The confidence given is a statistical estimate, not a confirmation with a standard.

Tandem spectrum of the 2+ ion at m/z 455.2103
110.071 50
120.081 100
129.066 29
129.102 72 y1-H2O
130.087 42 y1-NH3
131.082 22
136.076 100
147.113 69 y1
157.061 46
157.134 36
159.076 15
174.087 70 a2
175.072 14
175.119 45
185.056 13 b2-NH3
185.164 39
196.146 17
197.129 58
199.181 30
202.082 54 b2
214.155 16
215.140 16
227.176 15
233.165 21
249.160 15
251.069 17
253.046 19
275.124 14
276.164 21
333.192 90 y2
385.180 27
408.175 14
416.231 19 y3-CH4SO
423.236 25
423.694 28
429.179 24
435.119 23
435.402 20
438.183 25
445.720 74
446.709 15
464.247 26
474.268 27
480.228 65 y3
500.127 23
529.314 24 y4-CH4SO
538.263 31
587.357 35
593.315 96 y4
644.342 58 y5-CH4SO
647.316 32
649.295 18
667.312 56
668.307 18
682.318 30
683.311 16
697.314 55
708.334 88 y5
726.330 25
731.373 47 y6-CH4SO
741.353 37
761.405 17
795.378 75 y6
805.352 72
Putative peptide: NSDLM(+15.99)WK
ID confidence: 99%
PTMs: oxidation on M5; Chemical formula: C39H60N10O13S; Precursor error: -0.2 ppm; Backbone bonds with an ion: 6 of 6; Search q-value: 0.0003; Neutral mass: 908.406 Da

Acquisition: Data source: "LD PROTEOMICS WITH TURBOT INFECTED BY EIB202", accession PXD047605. Species sampled: Scophthalmus maximus. Turbot were injected intraperitoneally with PBS, live Edwardsiella piscicida EIB202, or inactivated EIB202 to test how immune stimulation changes the liver lipid droplet proteome. Liver lipid droplets were isolated 48 hours after injection and analysed by label-free quantitative proteomics. Recorded for this sample: material: liver lipid droplets; time: 48 hours post-injection; treatment: PBS injection (control). The digesting enzyme was trypsin. The instrument was Q Exactive HF, and the fragmentation method was HCD.